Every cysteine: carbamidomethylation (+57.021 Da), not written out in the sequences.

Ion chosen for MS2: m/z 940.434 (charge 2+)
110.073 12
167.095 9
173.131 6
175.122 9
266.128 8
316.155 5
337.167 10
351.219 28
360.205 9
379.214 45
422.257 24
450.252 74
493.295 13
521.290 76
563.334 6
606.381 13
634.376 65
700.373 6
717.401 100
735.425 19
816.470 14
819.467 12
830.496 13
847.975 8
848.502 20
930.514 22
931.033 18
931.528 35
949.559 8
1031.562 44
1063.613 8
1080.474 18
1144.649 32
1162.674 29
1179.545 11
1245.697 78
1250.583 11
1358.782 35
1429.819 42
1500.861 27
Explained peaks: 175.122 -> y1 +R; 360.205 -> y3 +GQ; 1080.474 -> y9; 1179.545 -> y10 +V; 1250.583 -> y11 +A; 316.155 -> b3 +SLD; 173.131 -> a2
Matches: {"SLDEGQAVS(+27.99)FDVEDGQR": "less likely, 35%", "something unlisted": "more likely than not, 65%"}

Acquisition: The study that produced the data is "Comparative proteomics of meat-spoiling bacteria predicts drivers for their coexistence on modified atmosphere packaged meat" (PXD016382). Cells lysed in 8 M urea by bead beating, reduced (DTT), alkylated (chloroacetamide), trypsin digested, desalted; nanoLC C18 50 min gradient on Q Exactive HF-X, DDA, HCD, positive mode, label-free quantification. Recorded for this sample: material: bacterial cells; medium: meat simulation medium; time: exponential growth phase. Proteolysis: trypsin. Setup: Q Exactive HF-X, HCD.